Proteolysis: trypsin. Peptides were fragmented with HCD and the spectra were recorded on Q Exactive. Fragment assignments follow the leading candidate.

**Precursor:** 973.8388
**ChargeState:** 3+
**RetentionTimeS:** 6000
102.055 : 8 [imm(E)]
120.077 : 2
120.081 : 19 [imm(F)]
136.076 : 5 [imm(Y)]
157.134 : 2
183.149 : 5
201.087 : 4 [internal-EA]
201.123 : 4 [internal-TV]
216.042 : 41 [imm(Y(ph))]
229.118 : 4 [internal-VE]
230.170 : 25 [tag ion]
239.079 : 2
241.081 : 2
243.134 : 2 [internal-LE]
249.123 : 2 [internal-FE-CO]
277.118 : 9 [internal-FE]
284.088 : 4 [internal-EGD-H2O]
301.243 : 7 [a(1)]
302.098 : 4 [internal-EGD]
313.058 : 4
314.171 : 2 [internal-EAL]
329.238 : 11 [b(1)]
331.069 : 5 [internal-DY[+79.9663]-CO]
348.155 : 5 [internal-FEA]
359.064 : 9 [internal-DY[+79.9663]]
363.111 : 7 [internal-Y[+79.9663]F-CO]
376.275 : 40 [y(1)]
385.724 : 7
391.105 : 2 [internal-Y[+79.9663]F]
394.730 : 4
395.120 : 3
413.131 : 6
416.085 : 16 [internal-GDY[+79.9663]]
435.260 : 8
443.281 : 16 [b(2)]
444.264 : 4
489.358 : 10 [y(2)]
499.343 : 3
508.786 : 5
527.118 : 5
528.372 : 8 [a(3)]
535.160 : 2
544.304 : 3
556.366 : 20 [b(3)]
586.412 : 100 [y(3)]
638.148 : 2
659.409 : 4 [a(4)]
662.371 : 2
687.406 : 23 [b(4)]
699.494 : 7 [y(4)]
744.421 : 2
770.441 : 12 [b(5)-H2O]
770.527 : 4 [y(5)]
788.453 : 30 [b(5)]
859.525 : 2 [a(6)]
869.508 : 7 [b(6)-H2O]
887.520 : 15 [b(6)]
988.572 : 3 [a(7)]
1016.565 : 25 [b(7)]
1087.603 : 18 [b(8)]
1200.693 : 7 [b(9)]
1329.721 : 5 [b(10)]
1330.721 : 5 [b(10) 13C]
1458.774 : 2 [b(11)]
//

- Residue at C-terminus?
  K = lysine.

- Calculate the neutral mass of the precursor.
  2918.495 Da, from (m/z − 1.00728) × 3.

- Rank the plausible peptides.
  [+229.1629]-VNLMTVEALEEGDY[+79.9663]FEAIPLK[+229.1629], high, 99%